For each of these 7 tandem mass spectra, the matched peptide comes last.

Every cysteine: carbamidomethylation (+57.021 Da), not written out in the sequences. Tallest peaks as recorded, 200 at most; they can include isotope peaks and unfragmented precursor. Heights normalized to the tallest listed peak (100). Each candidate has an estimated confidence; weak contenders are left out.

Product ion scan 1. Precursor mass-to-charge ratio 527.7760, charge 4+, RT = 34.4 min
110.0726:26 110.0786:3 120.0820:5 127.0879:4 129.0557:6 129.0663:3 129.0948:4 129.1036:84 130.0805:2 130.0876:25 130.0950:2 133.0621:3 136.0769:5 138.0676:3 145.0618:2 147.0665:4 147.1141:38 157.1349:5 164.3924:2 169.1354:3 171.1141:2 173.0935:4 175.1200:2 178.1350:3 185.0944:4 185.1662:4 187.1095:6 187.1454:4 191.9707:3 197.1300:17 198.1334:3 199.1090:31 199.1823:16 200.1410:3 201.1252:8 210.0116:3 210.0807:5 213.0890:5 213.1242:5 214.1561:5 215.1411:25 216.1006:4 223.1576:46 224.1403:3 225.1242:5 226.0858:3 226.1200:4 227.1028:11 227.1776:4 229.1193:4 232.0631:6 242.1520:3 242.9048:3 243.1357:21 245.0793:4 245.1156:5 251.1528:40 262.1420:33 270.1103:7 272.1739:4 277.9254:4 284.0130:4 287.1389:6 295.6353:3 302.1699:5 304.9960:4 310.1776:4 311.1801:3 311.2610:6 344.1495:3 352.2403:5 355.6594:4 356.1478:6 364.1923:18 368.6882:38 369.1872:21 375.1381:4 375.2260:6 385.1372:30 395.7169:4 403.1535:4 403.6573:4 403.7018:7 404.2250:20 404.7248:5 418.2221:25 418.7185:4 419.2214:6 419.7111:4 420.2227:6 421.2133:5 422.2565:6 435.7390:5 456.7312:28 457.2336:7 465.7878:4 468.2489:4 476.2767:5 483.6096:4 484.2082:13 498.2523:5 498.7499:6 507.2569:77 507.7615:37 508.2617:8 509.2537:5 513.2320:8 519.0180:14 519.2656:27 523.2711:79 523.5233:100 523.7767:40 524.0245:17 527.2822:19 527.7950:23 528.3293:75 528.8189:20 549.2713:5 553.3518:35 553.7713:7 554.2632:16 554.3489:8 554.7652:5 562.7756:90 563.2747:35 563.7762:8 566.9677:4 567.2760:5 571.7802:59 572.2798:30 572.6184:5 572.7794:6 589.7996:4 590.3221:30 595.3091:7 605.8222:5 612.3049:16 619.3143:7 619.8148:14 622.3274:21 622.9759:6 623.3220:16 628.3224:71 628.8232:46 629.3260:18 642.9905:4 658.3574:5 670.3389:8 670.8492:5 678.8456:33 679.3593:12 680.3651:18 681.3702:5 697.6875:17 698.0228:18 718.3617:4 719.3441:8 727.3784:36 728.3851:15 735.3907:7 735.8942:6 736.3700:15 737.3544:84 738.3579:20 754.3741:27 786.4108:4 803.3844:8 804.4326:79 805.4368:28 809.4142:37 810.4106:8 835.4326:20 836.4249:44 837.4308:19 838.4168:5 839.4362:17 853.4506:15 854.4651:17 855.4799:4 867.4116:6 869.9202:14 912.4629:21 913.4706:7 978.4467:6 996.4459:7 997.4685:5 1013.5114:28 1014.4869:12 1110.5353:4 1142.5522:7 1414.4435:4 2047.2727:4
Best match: QLKPGDDVIETGQHNTLDK
Posterior probability: 99%
Lower-ranked matches: nothing close
Mods: none; Intensity explained: 60%; From protein: Cytoplasmic dynein 2 heavy chain 1 (DYNC2H1, Q8NCM8); Precursor neutral mass: 2107.075 Da
Marked peaks: 147.1141 y1 | 262.1420 y2 | 375.2260 y3 | 476.2767 y4 | 590.3221 y5 | 727.3784 y6 | 364.1923 y6^2 | 243.1357 y6^3 | 912.4629 y8 | 456.7312 y8^2 | 1013.5114 y9 | 507.2569 y9^2 | 1142.5522 y10 | 571.7802 y10^2 | 628.3224 y11^2 | 869.9202 y16^2 | 622.9759 y17^3 | 242.1520 b2 | 754.3741 b7 | 853.4506 b8 | 129.1036 y1-H2O | 130.0876 y1-NH3 | 245.1156 y2-NH3 | 838.4168 y7-NH3 | 419.7111 y7-NH3^2 | 498.2523 y9-H2O^2 | 498.7499 y9-NH3^2 | 562.7756 y10-H2O^2 | 619.3143 y11-H2O^2 | 619.8148 y11-NH3^2 | 224.1403 b2-H2O | 225.1242 b2-NH3 | 352.2403 b3-H2O | 622.3274 b6-NH3 | 736.3700 b7-H2O | 737.3544 b7-NH3 | 368.6882 b7-H2O^2 | 835.4326 b8-H2O | 836.4249 b8-NH3 | 418.2221 b8-H2O^2 | 418.7185 b8-NH3^2 | 214.1561 a2 | 523.2711 precursor-H2O^4 | 523.5233 precursor-NH3^4 | 187.1454 internal-TL-CO | 197.1300 internal-TL-H2O | 201.1252 internal-LD-CO | 215.1411 internal-TL | 216.1006 internal-NT | 229.1193 internal-LD | 270.1103 internal-PGD | 287.1389 internal-TGQ | 385.1372 internal-PGDD | 457.2336 internal-DVIE | 484.2082 internal-PGDDV | 110.0726 H immonium | 198.1334 internal-TL-H2O M+1 | 369.1872 b7-H2O^2 M+1 | 507.7615 y9^2 M+1 | 508.2617 y9^2 M+2 | 523.7767 precursor-NH3^4 M+1 | 524.0245 precursor-NH3^4 M+2 | 563.2747 y10-H2O^2 M+1 | 563.7762 y10-H2O^2 M+2 | 572.2798 y10^2 M+1 | 572.7794 y10^2 M+2 | 628.8232 y11^2 M+1 | 629.3260 y11^2 M+2 | 728.3851 y6 M+1 | 738.3579 b7-NH3 M+1 | 837.4308 b8-NH3 M+1 | 913.4706 y8 M+1

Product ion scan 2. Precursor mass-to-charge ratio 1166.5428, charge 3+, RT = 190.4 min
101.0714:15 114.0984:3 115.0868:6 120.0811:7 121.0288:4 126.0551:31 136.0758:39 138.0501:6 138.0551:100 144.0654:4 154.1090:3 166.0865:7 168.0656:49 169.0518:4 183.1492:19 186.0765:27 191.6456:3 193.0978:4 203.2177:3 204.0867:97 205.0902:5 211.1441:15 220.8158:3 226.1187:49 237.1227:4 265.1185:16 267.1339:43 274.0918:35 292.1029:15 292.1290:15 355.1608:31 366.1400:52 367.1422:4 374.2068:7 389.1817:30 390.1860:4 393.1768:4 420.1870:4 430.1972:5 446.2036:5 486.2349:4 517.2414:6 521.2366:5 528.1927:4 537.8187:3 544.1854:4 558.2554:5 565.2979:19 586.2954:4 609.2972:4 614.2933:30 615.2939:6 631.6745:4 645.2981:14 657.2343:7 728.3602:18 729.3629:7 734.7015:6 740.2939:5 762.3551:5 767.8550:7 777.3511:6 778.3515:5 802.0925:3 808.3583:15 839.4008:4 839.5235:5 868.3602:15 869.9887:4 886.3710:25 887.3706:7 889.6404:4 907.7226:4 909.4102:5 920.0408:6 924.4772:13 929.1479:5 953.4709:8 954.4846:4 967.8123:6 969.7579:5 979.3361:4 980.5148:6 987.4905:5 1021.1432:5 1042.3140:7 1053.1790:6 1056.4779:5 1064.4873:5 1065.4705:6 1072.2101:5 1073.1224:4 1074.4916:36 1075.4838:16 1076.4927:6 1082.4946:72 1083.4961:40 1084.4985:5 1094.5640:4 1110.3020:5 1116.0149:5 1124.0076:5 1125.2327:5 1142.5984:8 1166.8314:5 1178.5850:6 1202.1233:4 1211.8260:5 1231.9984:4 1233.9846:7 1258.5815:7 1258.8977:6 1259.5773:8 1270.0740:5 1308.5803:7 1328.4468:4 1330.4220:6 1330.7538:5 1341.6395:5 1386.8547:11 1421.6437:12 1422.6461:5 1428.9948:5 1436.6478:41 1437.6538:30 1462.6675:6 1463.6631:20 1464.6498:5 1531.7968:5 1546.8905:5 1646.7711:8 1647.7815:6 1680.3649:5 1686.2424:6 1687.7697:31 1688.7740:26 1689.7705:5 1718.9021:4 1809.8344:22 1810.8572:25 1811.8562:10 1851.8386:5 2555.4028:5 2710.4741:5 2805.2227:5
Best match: GYGYGPYQPVPEQPLYPQPYQPQYQQYTF with an M+1 precursor
Posterior probability: 85%
Lower-ranked matches: nothing close
Mods: none; Intensity explained: 44%; From protein: Statherin (STATH, P02808); Precursor neutral mass: 3496.607 Da (M+1 peak)
Marked peaks: 166.0865 y1 | 267.1339 y2 | 430.1972 y3 | 558.2554 y4 | 1074.4916 y8 | 1462.6675 y11 | 1687.7697 y13 | 886.3710 b8 | 1082.4946 b10 | 1308.5803 b12 | 1436.6478 b13 | 1646.7711 b15 | 1809.8344 b16 | 1056.4779 y8-H2O | 740.2939 b7-H2O | 868.3602 b8-H2O | 1064.4873 b10-H2O | 1065.4705 b10-NH3 | 193.0978 a2 | 355.1608 internal-PEQ | 374.2068 internal-PLY | 389.1817 internal-PYQ | 393.1768 internal-QYT | 420.1870 internal-QYQ | 446.2036 internal-GPYQ | 486.2349 internal-PYQP | 517.2414 internal-QPYQ | 521.2366 internal-QQYT | 565.2979 internal-PEQPL | 614.2933 internal-PQPYQ | 645.2981 internal-PQYQQ | 728.3602 internal-PEQPLY | 777.3511 internal-PYQPQY | 808.3583 internal-PQYQQY | 101.0714 Q immonium | 120.0811 F immonium | 136.0758 Y immonium | 390.1860 internal-PYQ M+1 | 615.2939 internal-PQPYQ M+1 | 729.3629 internal-PEQPLY M+1 | 778.3515 internal-PYQPQY M+1 | 887.3706 b8 M+1 | 1083.4961 b10 M+1 | 1084.4985 b10 M+2 | 1437.6538 b13 M+1 | 1463.6631 y11 M+1 | 1647.7815 b15 M+1 | 1688.7740 y13 M+1 | 1689.7705 y13 M+2

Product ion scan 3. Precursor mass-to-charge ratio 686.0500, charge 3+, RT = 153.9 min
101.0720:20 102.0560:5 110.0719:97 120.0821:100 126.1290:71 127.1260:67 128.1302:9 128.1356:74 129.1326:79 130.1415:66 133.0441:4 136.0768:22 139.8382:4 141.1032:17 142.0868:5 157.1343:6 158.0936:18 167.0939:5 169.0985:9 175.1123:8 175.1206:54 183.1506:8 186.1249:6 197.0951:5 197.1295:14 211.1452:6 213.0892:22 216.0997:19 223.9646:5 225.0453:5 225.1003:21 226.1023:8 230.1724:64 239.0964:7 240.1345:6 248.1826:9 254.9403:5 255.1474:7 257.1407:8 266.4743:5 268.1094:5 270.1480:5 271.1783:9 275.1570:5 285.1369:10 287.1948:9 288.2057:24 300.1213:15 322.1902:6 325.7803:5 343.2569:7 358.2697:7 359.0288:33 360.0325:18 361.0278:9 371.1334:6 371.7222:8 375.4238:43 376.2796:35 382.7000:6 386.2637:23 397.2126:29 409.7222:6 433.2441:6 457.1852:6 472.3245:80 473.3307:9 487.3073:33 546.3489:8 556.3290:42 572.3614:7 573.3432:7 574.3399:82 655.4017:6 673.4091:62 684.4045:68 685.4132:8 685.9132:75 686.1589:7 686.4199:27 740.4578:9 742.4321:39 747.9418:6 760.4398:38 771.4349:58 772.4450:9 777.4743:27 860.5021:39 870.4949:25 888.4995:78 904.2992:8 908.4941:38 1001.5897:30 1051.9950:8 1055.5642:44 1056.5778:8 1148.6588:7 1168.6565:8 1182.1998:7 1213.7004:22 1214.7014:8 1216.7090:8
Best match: TKGVTSVSQIFHSPDLAIR
Posterior probability: 90%
Lower-ranked matches: nothing close
Mods: none; Intensity explained: 28%; From protein: Plasma protease C1 inhibitor (SERPING1, P05155); Precursor neutral mass: 2055.128 Da
Marked peaks: 175.1206 y1 | 288.2057 y2 | 472.3245 y4 | 684.4045 y6 | 771.4349 y7 | 908.4941 y8 | 1055.5642 y9 | 1168.6565 y10 | 158.0936 y1-NH3 | 271.1783 y2-NH3 | 270.1480 b3-NH3 | 300.1213 internal-SPD | 101.0720 Q immonium | 110.0719 H immonium | 120.0821 F immonium | 473.3307 y4 M+1 | 685.4132 y6 M+1 | 772.4450 y7 M+1

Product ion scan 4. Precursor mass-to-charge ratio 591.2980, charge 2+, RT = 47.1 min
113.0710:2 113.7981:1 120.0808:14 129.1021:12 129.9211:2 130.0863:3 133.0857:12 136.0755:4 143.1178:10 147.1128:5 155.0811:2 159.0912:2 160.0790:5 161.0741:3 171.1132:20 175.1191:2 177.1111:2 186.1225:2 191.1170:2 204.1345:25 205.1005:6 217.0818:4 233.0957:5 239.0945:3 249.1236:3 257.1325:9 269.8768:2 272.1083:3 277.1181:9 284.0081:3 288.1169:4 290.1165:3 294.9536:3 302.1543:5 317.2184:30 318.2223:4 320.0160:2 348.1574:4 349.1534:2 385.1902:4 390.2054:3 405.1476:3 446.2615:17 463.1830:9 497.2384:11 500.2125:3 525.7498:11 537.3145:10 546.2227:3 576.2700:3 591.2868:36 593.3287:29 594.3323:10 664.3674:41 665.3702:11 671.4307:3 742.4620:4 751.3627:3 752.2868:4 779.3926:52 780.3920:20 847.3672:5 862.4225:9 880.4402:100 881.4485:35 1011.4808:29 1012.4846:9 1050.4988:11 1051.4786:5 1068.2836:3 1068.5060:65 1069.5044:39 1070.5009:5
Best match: LGMTDAFELGK
Posterior probability: 99%
Lower-ranked matches: nothing close
Mods: none; Intensity explained: 84%; From protein: Serpin B6 (SERPINB6, P35237); Precursor neutral mass: 1180.581 Da
Marked peaks: 147.1128 y1 | 204.1345 y2 | 317.2184 y3 | 446.2615 y4 | 593.3287 y5 | 664.3674 y6 | 779.3926 y7 | 390.2054 y7^2 | 880.4402 y8 | 1011.4808 y9 | 1068.5060 y10 | 171.1132 b2 | 302.1543 b3 | 129.1021 y1-H2O | 130.0863 y1-NH3 | 186.1225 y2-H2O | 862.4225 y8-H2O | 497.2384 y9-H2O^2 | 1050.4988 y10-H2O | 1051.4786 y10-NH3 | 525.7498 y10-H2O^2 | 385.1902 b4-H2O | 500.2125 b5-H2O | 847.3672 b8-H2O | 143.1178 a2 | 205.1005 internal-MT-CO | 217.0818 internal-TD | 233.0957 internal-MT | 249.1236 internal-FE-CO | 272.1083 internal-GMT-H2O | 277.1181 internal-FE | 288.1169 internal-TDA | 290.1165 internal-GMT | 348.1574 internal-AFE | 405.1476 internal-GMTD | 463.1830 internal-DAFE | 120.0808 F immonium | 318.2223 y3 M+1 | 594.3323 y5 M+1 | 665.3702 y6 M+1 | 780.3920 y7 M+1 | 881.4485 y8 M+1 | 1012.4846 y9 M+1 | 1069.5044 y10 M+1 | 1070.5009 y10 M+2

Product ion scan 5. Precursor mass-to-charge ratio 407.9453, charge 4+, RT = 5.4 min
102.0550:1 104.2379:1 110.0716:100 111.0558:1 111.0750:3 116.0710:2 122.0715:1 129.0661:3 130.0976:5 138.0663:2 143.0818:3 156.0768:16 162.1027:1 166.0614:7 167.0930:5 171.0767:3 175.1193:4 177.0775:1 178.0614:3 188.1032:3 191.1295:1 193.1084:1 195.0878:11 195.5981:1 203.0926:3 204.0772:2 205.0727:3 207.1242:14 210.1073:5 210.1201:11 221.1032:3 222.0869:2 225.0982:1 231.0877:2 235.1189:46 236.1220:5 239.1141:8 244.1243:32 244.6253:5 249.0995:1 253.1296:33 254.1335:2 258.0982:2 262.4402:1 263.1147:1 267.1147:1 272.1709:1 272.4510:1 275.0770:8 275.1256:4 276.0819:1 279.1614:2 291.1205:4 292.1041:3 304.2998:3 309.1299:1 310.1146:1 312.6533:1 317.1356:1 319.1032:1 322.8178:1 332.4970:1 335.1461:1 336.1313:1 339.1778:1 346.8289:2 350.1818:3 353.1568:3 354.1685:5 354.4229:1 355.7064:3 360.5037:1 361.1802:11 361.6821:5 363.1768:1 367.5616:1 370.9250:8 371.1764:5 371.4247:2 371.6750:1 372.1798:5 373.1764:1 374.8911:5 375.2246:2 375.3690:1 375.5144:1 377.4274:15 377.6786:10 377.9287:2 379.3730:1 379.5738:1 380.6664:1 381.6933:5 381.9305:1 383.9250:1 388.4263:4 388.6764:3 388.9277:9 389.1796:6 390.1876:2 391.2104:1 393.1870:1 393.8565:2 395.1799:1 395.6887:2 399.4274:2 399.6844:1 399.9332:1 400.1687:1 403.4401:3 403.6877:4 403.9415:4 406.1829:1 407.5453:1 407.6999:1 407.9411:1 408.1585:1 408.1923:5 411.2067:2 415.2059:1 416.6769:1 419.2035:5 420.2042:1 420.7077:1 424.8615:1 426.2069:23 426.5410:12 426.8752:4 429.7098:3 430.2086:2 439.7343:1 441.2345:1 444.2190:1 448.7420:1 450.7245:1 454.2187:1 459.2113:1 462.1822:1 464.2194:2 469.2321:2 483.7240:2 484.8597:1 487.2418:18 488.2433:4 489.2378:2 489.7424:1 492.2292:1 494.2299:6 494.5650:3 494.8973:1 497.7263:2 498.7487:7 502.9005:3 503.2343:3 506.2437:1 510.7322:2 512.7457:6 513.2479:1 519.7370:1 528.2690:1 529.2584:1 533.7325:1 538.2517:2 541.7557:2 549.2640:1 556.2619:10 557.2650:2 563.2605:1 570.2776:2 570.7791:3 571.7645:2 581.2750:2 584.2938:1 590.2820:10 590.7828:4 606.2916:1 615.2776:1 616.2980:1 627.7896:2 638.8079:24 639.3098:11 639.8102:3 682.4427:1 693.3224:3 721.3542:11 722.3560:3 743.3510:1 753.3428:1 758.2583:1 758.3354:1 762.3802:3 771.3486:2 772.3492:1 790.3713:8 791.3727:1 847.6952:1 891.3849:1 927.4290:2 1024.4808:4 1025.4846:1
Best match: NTHPPSHHPHPHPH
Posterior probability: 99%
Lower-ranked matches: nothing close
Mods: none; Intensity explained: 58%; From protein: E3 SUMO-protein ligase CBX4 (CBX4, O00257); Precursor neutral mass: 1627.752 Da
Marked peaks: 156.0768 y1 | 253.1296 y2 | 390.1876 y3 | 195.5981 y3^2 | 487.2418 y4 | 244.1243 y4^2 | 312.6533 y5^2 | 721.3542 y6 | 361.1802 y6^2 | 429.7098 y7^2 | 332.4970 y8^3 | 541.7557 y9^2 | 590.2820 y10^2 | 393.8565 y10^3 | 638.8079 y11^2 | 426.2069 y11^3 | 353.1568 b3 | 771.3486 b7 | 503.2343 b9^2 | 571.7645 b10^2 | 138.0663 y1-H2O | 235.1189 y2-H2O | 372.1798 y3-H2O | 469.2321 y4-H2O | 581.2750 y10-H2O^2 | 335.1461 b3-H2O | 336.1313 b3-NH3 | 753.3428 b7-H2O | 891.3849 b8-NH3 | 494.2299 b9-H2O^2 | 188.1032 a2 | 403.4401 precursor-H2O^4 | 403.6877 precursor-NH3^4 | 221.1032 internal-TH-H2O | 225.0982 internal-SH | 239.1141 internal-TH | 275.1256 internal-HH | 419.2035 internal-HPPS | 459.2113 internal-PSHH | 556.2619 internal-PPSHH | 693.3224 internal-PSHHPH | 110.0716 H immonium | 111.0750 H immonium M+1 | 236.1220 y2-H2O M+1 | 244.6253 y4^2 M+1 | 254.1335 y2 M+1 | 361.6821 y6^2 M+1 | 403.9415 precursor-NH3^4 M+1 | 420.2042 internal-HPPS M+1 | 426.5410 y11^3 M+1 | 426.8752 y11^3 M+2 | 430.2086 y7^2 M+1 | 488.2433 y4 M+1 | 557.2650 internal-PPSHH M+1 | 590.7828 y10^2 M+1 | 639.3098 y11^2 M+1 | 639.8102 y11^2 M+2 | 722.3560 y6 M+1 | 772.3492 b7 M+1

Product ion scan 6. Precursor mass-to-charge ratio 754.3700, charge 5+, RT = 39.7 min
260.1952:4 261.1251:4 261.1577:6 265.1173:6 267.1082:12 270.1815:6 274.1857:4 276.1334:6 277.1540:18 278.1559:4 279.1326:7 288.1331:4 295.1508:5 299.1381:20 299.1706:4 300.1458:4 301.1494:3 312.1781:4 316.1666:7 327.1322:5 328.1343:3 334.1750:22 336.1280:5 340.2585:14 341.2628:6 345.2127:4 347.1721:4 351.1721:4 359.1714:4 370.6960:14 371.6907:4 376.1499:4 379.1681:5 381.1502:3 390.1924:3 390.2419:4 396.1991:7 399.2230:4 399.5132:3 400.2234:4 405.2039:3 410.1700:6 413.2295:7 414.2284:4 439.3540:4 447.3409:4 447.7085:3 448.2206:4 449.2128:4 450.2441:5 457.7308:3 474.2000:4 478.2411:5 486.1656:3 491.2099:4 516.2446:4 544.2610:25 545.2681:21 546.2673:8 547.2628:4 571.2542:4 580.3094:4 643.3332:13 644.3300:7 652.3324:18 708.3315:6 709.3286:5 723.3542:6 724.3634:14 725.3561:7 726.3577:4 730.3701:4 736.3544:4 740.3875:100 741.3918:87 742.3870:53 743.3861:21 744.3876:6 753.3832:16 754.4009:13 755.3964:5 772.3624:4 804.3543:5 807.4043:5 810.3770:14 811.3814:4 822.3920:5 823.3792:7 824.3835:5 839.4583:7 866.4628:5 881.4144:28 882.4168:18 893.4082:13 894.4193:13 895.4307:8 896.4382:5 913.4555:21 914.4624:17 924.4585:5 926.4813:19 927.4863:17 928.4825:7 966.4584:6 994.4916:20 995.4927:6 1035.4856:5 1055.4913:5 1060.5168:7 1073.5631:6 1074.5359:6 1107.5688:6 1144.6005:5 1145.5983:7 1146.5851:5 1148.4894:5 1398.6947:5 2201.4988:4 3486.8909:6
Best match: [Acetyl]-EDGHQRIILYYTEPGSHVSQEAAAFSVPVMTHR
Posterior probability: 90%
Lower-ranked matches: nothing close
Mods: acetylation on the N-terminus; Intensity explained: 37%; From protein: Collagen alpha-1(XV) chain (COL15A1, P39059); Precursor neutral mass: 3766.814 Da
Marked peaks: 312.1781 y2 | 413.2295 y3 | 544.2610 y4 | 643.3332 y5 | 740.3875 y6 | 370.6960 y6^2 | 839.4583 y7 | 926.4813 y8 | 1073.5631 y9 | 1144.6005 y10 | 295.1508 y2-NH3 | 396.1991 y3-NH3 | 723.3542 y6-NH3 | 1398.6947 y13-NH3 | 807.4043 y15-NH3^2 | 822.3920 b13-NH3^2 | 1060.5168 b18-H2O^2 | 316.1666 internal-FSV-H2O | 334.1750 internal-FSV | 340.2585 internal-IIL | 390.2419 internal-ILY | 478.2411 internal-PGSHV | 341.2628 internal-IIL M+1 | 741.3918 y6 M+1 | 927.4863 y8 M+1 | 928.4825 y8 M+2 | 1145.5983 y10 M+1

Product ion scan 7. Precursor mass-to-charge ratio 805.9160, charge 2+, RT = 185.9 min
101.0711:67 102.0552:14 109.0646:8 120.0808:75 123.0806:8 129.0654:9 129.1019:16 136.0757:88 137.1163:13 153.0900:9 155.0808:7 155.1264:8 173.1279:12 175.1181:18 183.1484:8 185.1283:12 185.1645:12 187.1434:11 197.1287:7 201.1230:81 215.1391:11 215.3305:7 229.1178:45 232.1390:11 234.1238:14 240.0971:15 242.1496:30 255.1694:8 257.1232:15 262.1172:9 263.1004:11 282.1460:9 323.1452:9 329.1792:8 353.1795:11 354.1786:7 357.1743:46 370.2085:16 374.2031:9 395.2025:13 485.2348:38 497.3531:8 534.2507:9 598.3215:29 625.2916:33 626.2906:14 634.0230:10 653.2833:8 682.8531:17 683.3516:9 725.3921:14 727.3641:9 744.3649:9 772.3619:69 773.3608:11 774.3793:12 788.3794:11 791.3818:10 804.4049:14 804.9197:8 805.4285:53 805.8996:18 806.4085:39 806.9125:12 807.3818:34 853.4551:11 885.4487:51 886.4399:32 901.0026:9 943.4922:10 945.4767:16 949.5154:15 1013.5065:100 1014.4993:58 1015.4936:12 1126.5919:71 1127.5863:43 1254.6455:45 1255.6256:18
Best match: DLQQLQLFTEYGR
Posterior probability: 99%
Lower-ranked matches: nothing close
Mods: none; Intensity explained: 60%; From protein: Atlastin-3 (ATL3, Q6DD88); Precursor neutral mass: 1609.817 Da
Marked peaks: 175.1181 y1 | 232.1390 y2 | 395.2025 y3 | 625.2916 y5 | 772.3619 y6 | 885.4487 y7 | 1013.5065 y8 | 1126.5919 y9 | 1254.6455 y10 | 229.1178 b2 | 357.1743 b3 | 485.2348 b4 | 598.3215 b5 | 682.8531 y11-H2O^2 | 201.1230 a2 | 329.1792 a3 | 242.1496 internal-LQ | 257.1232 internal-QQ | 370.2085 internal-LQQ | 101.0711 Q immonium | 102.0552 E immonium | 120.0808 F immonium | 136.0757 Y immonium | 626.2906 y5 M+1 | 683.3516 y11-H2O^2 M+1 | 773.3608 y6 M+1 | 1127.5863 y9 M+1

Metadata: Sample source (organism): Homo sapiens. MS2 fragmentation method: HCD.